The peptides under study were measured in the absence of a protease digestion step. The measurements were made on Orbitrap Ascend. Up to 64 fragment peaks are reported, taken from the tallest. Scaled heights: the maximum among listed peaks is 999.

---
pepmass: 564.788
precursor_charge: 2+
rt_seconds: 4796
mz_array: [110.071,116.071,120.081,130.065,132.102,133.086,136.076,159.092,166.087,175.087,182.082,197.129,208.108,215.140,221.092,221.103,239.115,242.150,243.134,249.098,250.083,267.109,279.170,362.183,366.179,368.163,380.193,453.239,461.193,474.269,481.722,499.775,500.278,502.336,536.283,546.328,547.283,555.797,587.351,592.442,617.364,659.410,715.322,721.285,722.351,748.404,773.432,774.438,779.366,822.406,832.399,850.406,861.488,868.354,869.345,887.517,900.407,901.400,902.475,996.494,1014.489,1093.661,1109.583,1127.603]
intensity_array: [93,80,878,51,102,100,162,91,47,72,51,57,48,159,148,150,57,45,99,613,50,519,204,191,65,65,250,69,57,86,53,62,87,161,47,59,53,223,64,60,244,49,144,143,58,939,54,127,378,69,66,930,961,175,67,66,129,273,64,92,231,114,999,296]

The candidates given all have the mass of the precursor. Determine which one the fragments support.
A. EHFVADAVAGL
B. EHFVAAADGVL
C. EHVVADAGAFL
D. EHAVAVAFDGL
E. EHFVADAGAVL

The answer is C. b and y ions that find a matching peak: 2 for A, 2 for B, 8 for C, 2 for D and 2 for E.

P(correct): 0.98
Peak assignments: y1+ 132.102, y2+ 279.170, b2+ 267.109, b3+ 366.179, b5+ 536.283, b7+ 722.351, b8+ 779.366, b9+ 850.406, b2-H2O+ 249.098, b9-H2O+ 832.399, a2+ 239.115, a9+ 822.406, imm. H 110.071, imm. F 120.081
Probable co-eluting peptide: EHIMDLTRL (2+, m/z 564.30): b3+ 380.193, y4+ 502.336, y5+ 617.364, y6+ 748.404, y7+ 861.488, b8+ 996.494